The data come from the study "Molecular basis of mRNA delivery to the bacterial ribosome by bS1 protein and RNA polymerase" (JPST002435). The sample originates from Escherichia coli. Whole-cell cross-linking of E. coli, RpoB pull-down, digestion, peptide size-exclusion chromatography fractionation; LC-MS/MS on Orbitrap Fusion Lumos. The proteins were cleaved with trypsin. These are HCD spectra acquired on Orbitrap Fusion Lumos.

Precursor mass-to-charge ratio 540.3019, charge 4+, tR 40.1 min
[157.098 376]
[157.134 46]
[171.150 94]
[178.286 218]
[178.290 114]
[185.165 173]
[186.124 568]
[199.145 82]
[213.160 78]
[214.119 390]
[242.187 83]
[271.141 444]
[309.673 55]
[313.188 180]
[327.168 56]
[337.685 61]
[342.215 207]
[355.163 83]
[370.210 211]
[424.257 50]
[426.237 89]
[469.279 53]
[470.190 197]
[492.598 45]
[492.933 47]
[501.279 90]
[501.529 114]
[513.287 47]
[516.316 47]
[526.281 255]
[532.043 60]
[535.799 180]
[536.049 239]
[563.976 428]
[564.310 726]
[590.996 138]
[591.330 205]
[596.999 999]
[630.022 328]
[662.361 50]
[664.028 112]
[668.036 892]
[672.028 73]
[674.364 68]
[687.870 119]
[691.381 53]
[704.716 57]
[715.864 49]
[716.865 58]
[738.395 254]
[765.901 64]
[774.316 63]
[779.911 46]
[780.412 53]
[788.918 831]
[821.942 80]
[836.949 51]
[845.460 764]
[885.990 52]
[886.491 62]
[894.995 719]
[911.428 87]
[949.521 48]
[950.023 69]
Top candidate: GVNVVLTTGRPYAGVHNYLK (strong)
Chemical formula: C98H156N28O27; Calculated monoisotopic mass: 2157.1695 Da; Error: +4.2 ppm; Intensity explained: 82%; Bonds covered: 8 of 19; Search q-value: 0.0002; Protein: Sugar phosphatase YidA (yidA, P0A8Y5); Residues: 36-55; Neutral mass: 2157.178 Da; Stretches of unproven order: G1-V2, G9-V15, H16-K20
Assignments:
m/z 157.098: b2
m/z 171.150: internal-VV-CO
m/z 185.165: internal-VL-CO
m/z 186.124: internal-VN-CO
m/z 199.145: internal-VV
m/z 213.160: internal-VL
m/z 214.119: internal-VN
m/z 242.187: y2-H2O
m/z 271.141: b3
m/z 313.188: internal-VNV
m/z 337.685: y5++
m/z 342.215: a4
m/z 370.210: b4
m/z 469.279: b5
m/z 492.598: y13+++
m/z 492.933: y13+++ M+1
m/z 501.279: y18++++
m/z 501.529: y18++++ M+1
m/z 526.281: y14+++
m/z 535.799: precursor-H2O++++
m/z 536.049: precursor-NH3++++
m/z 563.976: y15+++
m/z 564.310: y15+++ M+1
m/z 596.999: y16+++
m/z 630.022: y17+++
m/z 668.036: y18+++
m/z 674.364: y5
m/z 687.870: y12++
m/z 738.395: y13++
m/z 779.911: y14-H2O++
m/z 780.412: y14-NH3++
m/z 788.918: y14++
m/z 836.949: y15-NH3++
m/z 845.460: y15++
m/z 885.990: y16-H2O++
m/z 886.491: y16-H2O++ M+1
m/z 894.995: y16++